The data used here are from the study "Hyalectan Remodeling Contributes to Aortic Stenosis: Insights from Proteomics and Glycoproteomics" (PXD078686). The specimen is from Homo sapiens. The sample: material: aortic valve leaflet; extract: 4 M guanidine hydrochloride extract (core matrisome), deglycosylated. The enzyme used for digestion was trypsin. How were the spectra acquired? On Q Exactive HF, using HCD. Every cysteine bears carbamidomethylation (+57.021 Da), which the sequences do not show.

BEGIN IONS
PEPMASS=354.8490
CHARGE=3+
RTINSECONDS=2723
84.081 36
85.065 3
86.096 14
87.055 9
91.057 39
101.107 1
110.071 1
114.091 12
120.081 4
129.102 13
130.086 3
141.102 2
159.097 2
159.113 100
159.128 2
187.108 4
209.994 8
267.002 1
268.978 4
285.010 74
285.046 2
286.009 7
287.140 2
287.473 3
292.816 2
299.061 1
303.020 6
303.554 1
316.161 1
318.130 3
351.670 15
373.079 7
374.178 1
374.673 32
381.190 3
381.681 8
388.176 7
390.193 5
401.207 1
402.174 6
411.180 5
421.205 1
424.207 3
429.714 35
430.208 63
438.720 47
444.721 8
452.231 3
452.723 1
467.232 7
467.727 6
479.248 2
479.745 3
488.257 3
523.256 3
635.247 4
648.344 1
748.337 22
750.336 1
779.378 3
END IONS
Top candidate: SVKACIDNR [0.35]
Measured neutral mass: 1061.525 Da
Assigned peaks:
84.081 → K-NH3 immonium
86.096 → L/I immonium
87.055 → N immonium
101.107 → K immonium
159.113 → a(2)
187.108 → b(2)
292.816 → y(7)^3+
374.673 → y(6)^2+
429.714 → y(7)-H2O^2+
430.208 → y(7)-NH3^2+
438.720 → y(7)^2+
444.721 → b(8)^2+
479.248 → y(8)-H2O^2+
479.745 → y(8)-NH3^2+
488.257 → y(8)^2+
748.337 → y(6)